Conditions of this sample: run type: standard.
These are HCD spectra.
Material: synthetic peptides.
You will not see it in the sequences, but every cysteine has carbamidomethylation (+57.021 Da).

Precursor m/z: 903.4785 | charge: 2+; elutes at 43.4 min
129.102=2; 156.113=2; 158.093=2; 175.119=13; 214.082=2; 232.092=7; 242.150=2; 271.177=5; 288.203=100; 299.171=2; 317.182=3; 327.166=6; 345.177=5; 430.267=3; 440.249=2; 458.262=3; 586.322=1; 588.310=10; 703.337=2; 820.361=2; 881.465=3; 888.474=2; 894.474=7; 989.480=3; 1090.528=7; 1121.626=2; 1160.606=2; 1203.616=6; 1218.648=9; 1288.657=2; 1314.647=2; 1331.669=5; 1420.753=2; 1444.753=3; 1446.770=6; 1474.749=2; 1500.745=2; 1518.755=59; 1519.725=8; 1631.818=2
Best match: SGSLLQLTFRDNADLR
Reliability: firm
Chemical formula: C77H128N24O26; Theoretical neutral mass: 1804.9432 Da; Error: -0.4 ppm; Matched intensity: 87%; Cleavages seen: 8 of 15
Labelled peaks:
288.203	y2
1518.755	b14
175.119	y1
588.310	y5
1218.648	b11
894.474	precursor-H2O^2
1090.528	y9-NH3
232.092	b3
1203.616	y10-NH3
327.166	b4-H2O
345.177	b4
1331.669	y11-NH3
271.177	y2-NH3
458.262	b5
430.267	a5
989.480	y8-NH3
317.182	a4
1444.753	y12-NH3
703.337	y6
242.150	internal LQ
158.093	y1-NH3
440.249	b5-H2O
1500.745	b14-H2O
214.082	b3-H2O
586.322	b6